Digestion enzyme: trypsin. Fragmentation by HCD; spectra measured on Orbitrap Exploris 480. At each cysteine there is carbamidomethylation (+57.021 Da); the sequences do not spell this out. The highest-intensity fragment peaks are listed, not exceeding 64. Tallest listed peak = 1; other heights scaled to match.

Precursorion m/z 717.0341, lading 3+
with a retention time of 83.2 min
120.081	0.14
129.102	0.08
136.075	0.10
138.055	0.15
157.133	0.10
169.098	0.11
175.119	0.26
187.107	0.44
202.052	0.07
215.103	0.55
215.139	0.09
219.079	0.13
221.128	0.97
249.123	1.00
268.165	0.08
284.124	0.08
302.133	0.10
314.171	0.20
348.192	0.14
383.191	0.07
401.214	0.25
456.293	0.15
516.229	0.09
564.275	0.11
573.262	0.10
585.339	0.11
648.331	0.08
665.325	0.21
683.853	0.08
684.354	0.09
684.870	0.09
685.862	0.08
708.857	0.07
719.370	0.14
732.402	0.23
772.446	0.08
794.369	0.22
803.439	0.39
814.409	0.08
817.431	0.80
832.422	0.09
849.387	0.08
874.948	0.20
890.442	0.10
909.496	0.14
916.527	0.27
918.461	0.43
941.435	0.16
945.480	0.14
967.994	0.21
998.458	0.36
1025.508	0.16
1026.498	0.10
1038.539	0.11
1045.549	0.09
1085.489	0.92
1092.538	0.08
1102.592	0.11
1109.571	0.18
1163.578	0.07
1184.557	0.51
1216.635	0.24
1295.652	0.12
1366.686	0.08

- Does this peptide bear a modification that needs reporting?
  No, nothing to report.

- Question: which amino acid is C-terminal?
  Arginine, i.e. R.

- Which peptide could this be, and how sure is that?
  * VDVSDPVAAWAEHNANLGKR (99%)

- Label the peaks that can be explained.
  y15²⁺ at 817.431, b2 at 215.103, a2 at 187.107, y17²⁺ at 918.461, y1 at 175.119, y18²⁺ at 967.994, y16²⁺ at 874.948, b3 at 314.171, y10 at 1109.571, y19²⁺ at 1025.508, y4-NH3 at 456.293, y13²⁺ at 719.370, y8 at 909.496, y11 at 1295.652, y9 at 1038.539, internal-DVS at 302.133, y12²⁺+i at 684.354, b5 at 516.229, internal-PVA at 268.165, y7 at 772.446, y11²⁺ at 648.331, y12 at 1366.686, y12²⁺ at 683.853, internal-DVS-H2O at 284.124, b4-H2O at 383.191
Another precursor seems to contribute: TFVSGFETYPER (2+, m/z 716.84): b2 at 249.123, b3 at 348.192, y3 at 401.214, y4 at 564.275, y5 at 665.325, y6 at 794.369, y7 at 941.435, y8 at 998.458, y9 at 1085.489, y10 at 1184.557